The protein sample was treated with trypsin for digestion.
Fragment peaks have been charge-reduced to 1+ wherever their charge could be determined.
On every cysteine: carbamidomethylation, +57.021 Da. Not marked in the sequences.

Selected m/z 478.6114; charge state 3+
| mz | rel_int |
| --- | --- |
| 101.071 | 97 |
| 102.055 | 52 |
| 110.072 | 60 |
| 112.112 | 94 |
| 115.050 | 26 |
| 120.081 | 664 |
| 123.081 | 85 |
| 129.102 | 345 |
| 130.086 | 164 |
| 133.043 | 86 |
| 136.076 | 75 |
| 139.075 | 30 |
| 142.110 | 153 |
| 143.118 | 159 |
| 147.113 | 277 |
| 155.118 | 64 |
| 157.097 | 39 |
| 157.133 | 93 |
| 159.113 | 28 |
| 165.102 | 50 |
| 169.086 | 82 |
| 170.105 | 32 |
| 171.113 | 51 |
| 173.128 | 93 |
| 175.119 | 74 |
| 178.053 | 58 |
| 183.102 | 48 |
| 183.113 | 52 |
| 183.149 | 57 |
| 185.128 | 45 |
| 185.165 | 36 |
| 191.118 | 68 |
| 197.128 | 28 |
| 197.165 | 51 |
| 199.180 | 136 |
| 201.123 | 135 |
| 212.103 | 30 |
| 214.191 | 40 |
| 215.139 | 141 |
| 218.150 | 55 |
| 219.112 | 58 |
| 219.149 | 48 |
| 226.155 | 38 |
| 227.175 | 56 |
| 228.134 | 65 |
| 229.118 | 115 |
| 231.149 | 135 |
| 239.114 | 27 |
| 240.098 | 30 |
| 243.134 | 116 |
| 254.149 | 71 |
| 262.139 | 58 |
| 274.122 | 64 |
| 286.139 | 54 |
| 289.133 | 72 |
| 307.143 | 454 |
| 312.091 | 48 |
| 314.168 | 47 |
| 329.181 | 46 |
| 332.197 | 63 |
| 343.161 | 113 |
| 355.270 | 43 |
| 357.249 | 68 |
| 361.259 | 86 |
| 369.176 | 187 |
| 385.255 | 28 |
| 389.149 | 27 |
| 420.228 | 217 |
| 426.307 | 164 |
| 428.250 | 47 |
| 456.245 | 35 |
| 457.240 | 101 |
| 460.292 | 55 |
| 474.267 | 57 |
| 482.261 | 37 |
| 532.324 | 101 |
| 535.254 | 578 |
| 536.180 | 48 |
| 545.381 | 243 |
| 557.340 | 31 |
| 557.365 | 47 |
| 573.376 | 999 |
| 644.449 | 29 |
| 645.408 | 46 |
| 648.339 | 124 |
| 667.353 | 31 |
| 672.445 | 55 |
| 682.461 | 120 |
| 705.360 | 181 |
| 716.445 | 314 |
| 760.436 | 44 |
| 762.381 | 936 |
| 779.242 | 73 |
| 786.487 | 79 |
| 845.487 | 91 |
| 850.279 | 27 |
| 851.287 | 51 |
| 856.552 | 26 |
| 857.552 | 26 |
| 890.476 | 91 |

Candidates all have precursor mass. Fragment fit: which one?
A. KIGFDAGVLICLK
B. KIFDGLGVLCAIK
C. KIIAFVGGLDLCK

KIIAFVGGLDLCK, option C.

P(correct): 0.99
Assignments: 115.050 = internal GG; 120.081 = F immonium; 129.102 = y1-H2O; 130.086 = y1-NH3; 133.043 = C(cam) immonium; 143.118 = internal GL-CO; 147.113 = y1; 157.097 = internal VG; 157.133 = internal IA-CO; 171.113 = internal GL; 185.128 = internal IA; 191.118 = internal AF-CO; 199.180 = internal II-CO; 201.123 = internal LD-CO; 214.191 = a2; 219.112 = internal AF; 227.175 = internal II; 228.134 = internal GGL; 229.118 = internal LD; 274.122 = internal LC; 286.139 = internal GLD; 289.133 = y2-H2O; 307.143 = y2; 332.197 = internal IAF; 343.161 = internal GGLD; 355.270 = b3; 389.149 = internal DLC; 420.228 = y3; 426.307 = b4; 535.254 = y4; 545.381 = a5; 573.376 = b5; 644.449 = a6; 648.339 = y5; 672.445 = b6; 705.360 = y6; 762.381 = y7; 786.487 = b8